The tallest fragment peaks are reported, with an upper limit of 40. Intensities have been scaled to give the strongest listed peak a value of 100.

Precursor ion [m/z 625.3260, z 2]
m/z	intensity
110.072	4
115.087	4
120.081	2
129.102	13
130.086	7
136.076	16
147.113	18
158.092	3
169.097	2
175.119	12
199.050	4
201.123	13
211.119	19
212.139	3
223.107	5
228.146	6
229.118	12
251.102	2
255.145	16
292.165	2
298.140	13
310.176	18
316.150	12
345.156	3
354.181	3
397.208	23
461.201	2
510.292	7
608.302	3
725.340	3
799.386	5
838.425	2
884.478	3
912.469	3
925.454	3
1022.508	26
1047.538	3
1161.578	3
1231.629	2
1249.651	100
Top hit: ARPSIC(cam)NLYR [0.99]
Molecular formula: C53H88N18O15S
Calculated monoisotopic mass: 1248.6397 Da
Error: -1.8 ppm
Explained intensity: 51%
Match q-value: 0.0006
Neutral mass: 1248.637 Da
Fragment annotation: imm. Y = 136.076 | y1-NH3+ = 158.092 | y1+ = 175.119 | b2-NH3+ = 211.119 | b2+ = 228.146 | y5+ = 725.340 | b7+ = 799.386 | y6+ = 838.425 | a8+ = 884.478 | b8+ = 912.469 | y7+ = 925.454 | y8+ = 1022.508 | y9-NH3+ = 1161.578 | parent+ = 1249.651

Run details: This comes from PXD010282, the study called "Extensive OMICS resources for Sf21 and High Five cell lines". Species in the dataset: Spodoptera frugiperda and Trichoplusia ni. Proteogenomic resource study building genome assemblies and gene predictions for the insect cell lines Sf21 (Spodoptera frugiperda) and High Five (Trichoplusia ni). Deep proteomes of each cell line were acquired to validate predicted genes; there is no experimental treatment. Sample details: strain: Sf21; material: cells; extract: tryptic peptides, high pH reversed-phase prefractionated; method: MaxQuant Andromeda peak list, HCD FTMS. Protease for the digest: trypsin. The software merged each recognised isotope cluster into one peak at charge 1.